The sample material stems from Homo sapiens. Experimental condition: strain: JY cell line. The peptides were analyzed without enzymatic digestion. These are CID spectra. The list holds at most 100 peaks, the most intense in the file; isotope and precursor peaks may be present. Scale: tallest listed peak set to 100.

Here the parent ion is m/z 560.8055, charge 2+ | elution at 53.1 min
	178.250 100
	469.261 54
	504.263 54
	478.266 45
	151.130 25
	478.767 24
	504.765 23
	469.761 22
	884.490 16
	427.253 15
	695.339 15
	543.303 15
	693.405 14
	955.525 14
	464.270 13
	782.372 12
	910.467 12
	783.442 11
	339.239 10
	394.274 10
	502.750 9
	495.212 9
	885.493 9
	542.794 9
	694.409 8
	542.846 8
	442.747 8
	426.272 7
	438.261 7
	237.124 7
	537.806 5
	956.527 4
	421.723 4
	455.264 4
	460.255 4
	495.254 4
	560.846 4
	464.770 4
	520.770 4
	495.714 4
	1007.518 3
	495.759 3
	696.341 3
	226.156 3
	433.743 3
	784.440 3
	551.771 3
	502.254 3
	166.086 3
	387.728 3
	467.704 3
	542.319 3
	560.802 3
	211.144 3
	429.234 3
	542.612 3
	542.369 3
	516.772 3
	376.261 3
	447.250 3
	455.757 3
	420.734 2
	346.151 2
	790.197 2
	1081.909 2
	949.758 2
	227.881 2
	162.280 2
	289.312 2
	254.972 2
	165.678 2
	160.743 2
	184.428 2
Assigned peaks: 469.261 b9-H2O²⁺ | 504.263 y9²⁺ | 478.266 b9²⁺ | 478.767 b9²⁺ 13C | 504.765 y9²⁺ 13C | 469.761 b9-H2O²⁺ 13C | 884.490 b8 | 695.339 y6 | 955.525 b9 | 782.372 y7 | 910.467 y8 | 783.442 b7 | 339.239 b3 | 885.493 b8 13C | 442.747 b8²⁺ | 426.272 b4 | 237.124 y2 | 956.527 b9 13C | 495.254 y9-H2O²⁺ | 1007.518 y9 | 495.759 y9-H2O²⁺ 13C | 696.341 y6 13C | 226.156 int. PK | 433.743 b8-H2O²⁺ | 784.440 b7 13C | 166.086 y1 | 560.802 prec²⁺ | 211.144 b2
ID: LPKSPPYTAF
Posterior probability: 99%
Molecular formula: C55H81N11O14
Calculated monoisotopic mass: 1119.5964 Da
Mass error: +0.0 ppm
Matched intensity: 53%
Bond coverage: 7 of 9
Protein's organism: Homo sapiens
Residues whose order the peaks leave open: P5-Y7